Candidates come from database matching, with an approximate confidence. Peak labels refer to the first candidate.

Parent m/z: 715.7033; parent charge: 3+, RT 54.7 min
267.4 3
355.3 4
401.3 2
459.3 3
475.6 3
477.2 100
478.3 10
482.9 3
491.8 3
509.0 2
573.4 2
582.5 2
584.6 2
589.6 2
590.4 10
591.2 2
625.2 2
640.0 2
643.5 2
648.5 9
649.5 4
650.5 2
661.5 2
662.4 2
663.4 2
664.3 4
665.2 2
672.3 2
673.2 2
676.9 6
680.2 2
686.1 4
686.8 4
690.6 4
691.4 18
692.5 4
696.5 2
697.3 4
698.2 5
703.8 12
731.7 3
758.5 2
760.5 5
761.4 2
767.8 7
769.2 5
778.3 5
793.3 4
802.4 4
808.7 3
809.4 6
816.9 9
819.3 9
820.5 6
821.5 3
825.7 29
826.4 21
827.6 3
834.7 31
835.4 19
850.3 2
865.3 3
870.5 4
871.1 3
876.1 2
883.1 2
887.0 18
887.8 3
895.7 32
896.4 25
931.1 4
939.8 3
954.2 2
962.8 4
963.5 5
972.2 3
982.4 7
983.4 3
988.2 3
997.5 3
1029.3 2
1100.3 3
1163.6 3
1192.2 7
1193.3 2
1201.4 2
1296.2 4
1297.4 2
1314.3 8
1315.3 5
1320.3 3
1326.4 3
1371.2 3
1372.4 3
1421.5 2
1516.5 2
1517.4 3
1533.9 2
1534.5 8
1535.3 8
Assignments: 477.2 y4 | 590.4 y5 +I | 691.4 y6 +T | 819.3 y7 +Q | 982.4 y8 +Y | 648.5 y11 2+ +PSE | 676.9 y12 2+ +G | 895.7 y16 2+ | 664.3 b6 | 793.3 b7 +E | 850.3 b8 +G | 1163.6 b11 +PSE | 1326.4 b12 +Y | 778.3 b14 2+ +QT | 834.7 b15 2+ +I | 939.8 b17 2+ +PL | 802.4 y7-NH3 | 887.0 y16-H2O 2+ | 825.7 b15-H2O 2+ | 478.3 y4 isotope | 692.5 y6 isotope | 983.4 y8 isotope
Potential peptides:
1. GYK[Label:13C(6)]PPDEGPSEYQTIPLNK[Label:13C(6)] - confident
PTMs: a heavy SILAC label on K3 and a heavy SILAC label on K19
Elemental formula: C84[13C]12H145N23O32
Monoisotopic mass: 2144.0829 Da
Precursor mass error: +2.4 ppm
Share of listed intensity explained: 49%
Neutral mass: 2144.088 Da
Order taken from the database: G1-K3, P4-D6, P9-E11, P16-L17, N18-K19

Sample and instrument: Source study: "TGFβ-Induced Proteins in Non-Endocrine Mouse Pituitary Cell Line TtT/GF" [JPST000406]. The analysed material came from Mus musculus. Sample details: strain: TtT/GF; material: cultured cells; silac mix: vehicle (light) and SB431542 TGFβ receptor I inhibitor (heavy); fraction: fraction 5. The protein sample was treated with trypsin for digestion. Measured on LTQ Orbitrap. Low-resolution MS/MS; allow 0.5 m/z on fragment masses.